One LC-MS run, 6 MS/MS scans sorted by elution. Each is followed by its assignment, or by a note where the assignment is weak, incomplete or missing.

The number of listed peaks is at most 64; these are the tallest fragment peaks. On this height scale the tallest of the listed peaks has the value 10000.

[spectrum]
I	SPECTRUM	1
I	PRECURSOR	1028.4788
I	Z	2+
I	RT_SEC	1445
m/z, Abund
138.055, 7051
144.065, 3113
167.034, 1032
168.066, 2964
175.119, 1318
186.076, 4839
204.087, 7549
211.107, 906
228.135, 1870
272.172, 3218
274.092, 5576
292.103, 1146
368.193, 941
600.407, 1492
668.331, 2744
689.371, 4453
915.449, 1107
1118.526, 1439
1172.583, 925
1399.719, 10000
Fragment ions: no ion series assigned
Candidates, best first: not identified

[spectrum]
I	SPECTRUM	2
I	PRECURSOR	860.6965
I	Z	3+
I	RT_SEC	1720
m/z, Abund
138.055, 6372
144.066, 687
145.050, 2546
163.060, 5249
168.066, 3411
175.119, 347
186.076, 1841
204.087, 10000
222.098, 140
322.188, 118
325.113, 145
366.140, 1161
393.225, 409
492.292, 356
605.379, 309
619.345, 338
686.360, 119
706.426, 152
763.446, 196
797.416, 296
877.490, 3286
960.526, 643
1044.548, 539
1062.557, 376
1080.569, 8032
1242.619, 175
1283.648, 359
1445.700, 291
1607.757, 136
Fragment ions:
ion	m/z
y1 +R	175.12
y2 +F	322.19
y3 +A	393.23
y4 +V	492.29
y5 +L	605.38
y6 +T	706.43
y7 +G	763.45
oxonium HexNAc fragment	138.06
oxonium HexNAc fragment	144.07
oxonium HexNAc-2H2O	168.07
oxonium HexNAc-H2O	186.08
oxonium HexNAc	204.09
oxonium HexHexNAc	366.14
Y0	877.49
Y1	1080.57
Y2	1283.65
Y3	1445.70
Y4	1607.76
Candidates, best first:
1. N[Glycan:HexNAc2Hex8]GTLVAFR, probability 90%
Molecular formula: C103H170N14O61
Source protein: SMB domain-containing protein (F6VTD3)
Protein positions: 125-132

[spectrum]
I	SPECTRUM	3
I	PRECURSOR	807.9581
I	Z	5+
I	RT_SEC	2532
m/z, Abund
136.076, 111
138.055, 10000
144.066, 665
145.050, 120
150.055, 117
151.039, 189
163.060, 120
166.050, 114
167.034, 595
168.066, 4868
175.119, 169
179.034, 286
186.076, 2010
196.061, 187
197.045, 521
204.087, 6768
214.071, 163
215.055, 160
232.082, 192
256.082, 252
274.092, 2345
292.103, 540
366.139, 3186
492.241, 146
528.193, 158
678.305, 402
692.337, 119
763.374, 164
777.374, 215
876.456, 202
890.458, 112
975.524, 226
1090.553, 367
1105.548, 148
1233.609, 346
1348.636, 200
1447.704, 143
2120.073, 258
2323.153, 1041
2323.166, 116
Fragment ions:
ion	m/z
y1 +R	175.12
b7	692.34
b8 +A	763.37
b9 +L	876.46
b10 +V	975.52
b11 +D	1090.55
oxonium HexNAc fragment	138.06
oxonium HexNAc fragment	144.07
oxonium HexNAc-2H2O	168.07
oxonium HexNAc-H2O	186.08
oxonium HexNAc	204.09
oxonium NeuAc-H2O	274.09
oxonium NeuAc	292.10
oxonium HexHexNAc	366.14
oxonium Hex2HexNAc	528.19
Y0	2120.07
Y1	2323.15
imm. Y	136.08
Candidates, best first:
1. YKGTAGNALVDGASQLVGEN[Glycan:HexNAc4Hex5NeuAc1]R with an M+2 precursor, probability 90%
Molecular formula: C162H265N33O85
Source protein: Fibrinogen beta chain (FGB, F6PH38)
Protein positions: 379-399

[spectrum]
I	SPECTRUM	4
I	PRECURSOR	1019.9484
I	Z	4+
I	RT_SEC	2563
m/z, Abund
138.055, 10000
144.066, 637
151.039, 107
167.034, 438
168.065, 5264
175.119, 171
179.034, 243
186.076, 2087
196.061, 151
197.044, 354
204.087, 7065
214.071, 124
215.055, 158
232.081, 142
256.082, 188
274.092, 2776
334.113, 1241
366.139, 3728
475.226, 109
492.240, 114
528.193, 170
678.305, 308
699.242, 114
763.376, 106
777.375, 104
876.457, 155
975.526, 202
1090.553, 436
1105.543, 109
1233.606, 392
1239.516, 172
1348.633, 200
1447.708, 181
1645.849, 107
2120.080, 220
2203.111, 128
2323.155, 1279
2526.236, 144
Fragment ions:
ion	m/z
y1 +R	175.12
y4 +GEN	475.23
b8	763.38
b9 +L	876.46
b10 +V	975.53
b11 +D	1090.55
b17	1645.85
oxonium HexNAc fragment	138.06
oxonium HexNAc fragment	144.07
oxonium HexNAc-2H2O	168.07
oxonium HexNAc-H2O	186.08
oxonium HexNAc	204.09
oxonium HexHexNAc	366.14
oxonium Hex2HexNAc	528.19
Y0	2120.08
Y1	2323.16
Y2	2526.24
Candidates, best first:
1. YKGTAGNALVDGASQLVGENR, glycosylated (about 1956 Da of glycan, composition uncertain), taking the precursor as the M+1 isotope peak, probability 90%

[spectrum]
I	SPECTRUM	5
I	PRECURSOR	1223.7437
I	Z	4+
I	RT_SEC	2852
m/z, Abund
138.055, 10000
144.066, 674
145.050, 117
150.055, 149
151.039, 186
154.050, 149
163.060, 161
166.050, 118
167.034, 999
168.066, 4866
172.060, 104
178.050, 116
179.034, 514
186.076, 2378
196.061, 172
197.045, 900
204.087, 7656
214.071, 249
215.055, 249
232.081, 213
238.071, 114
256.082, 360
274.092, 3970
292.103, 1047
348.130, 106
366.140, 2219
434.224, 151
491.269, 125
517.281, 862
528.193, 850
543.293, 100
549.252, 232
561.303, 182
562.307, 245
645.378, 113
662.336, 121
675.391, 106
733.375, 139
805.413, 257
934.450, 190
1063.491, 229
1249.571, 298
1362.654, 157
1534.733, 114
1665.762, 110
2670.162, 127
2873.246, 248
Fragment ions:
ion	m/z
y4	517.28
y5 +K	645.38
y6 +C[Carbamidomethyl]	805.41
y7 +E	934.45
y8 +E	1063.49
y9 +W	1249.57
y10 +L	1362.65
y12 +TA	1534.73
oxonium HexNAc fragment	138.06
oxonium HexNAc fragment	144.07
oxonium HexNAc-2H2O	168.07
oxonium HexNAc-H2O	186.08
oxonium HexNAc	204.09
oxonium NeuAc-H2O	274.09
oxonium NeuAc	292.10
oxonium HexHexNAc	366.14
oxonium Hex2HexNAc	528.19
Y0	2670.16
Y1	2873.25
Candidates, best first:
1. ESQGVC[Carbamidomethyl]NETMTALWEEC[Carbamidomethyl]KPC[Carbamidomethyl]LK plus an N-glycan near 2222 Da; its composition is open, probability 90%

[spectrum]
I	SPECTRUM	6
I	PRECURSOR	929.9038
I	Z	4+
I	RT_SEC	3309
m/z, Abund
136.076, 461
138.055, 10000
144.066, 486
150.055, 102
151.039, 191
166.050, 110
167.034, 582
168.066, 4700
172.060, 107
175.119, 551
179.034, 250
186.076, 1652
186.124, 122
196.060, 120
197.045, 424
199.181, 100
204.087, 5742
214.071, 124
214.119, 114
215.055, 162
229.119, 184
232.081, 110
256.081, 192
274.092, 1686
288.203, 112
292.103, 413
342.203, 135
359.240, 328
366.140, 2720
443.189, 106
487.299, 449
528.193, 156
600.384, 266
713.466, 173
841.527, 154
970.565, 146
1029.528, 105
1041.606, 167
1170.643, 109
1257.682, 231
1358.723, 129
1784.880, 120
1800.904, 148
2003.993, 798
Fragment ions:
ion	m/z
y1 +R	175.12
y2 +I	288.20
y3 +A	359.24
y4 +Q	487.30
y5 +I	600.38
y6 +L	713.47
y7 +Q	841.53
y8 +E	970.57
y9 +A	1041.61
y10 +E	1170.64
y11 +S	1257.68
y12 +T	1358.72
b4	443.19
oxonium HexNAc fragment	138.06
oxonium HexNAc fragment	144.07
oxonium HexNAc-2H2O	168.07
oxonium HexNAc-H2O	186.08
oxonium HexNAc	204.09
oxonium NeuAc-H2O	274.09
oxonium NeuAc	292.10
oxonium HexHexNAc	366.14
oxonium Hex2HexNAc	528.19
Y0	1800.90
Y1	2003.99
Candidates, best first:
1. AEN[Glycan:HexNAc4Hex5NeuAc1]QTSEAEQLIQAIR with an M+2 precursor, probability 90%
Molecular formula: C147H244N28O82
Source protein: Fibrinogen gamma chain (FGG, F6W2Y1)
Protein positions: 76-91

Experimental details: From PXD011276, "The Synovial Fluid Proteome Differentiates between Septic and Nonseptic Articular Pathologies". Sample organism: Equus caballus. Synovial fluid treated with hyaluronidase, low-abundance proteins enriched with ProteoMiner beads, on-bead trypsin digestion with RapiGest; nano-LC C18 2 h gradient, Q Exactive HF positive DDA top12 HCD; Progenesis QI label-free quantification. Enzyme used for proteolysis: trypsin.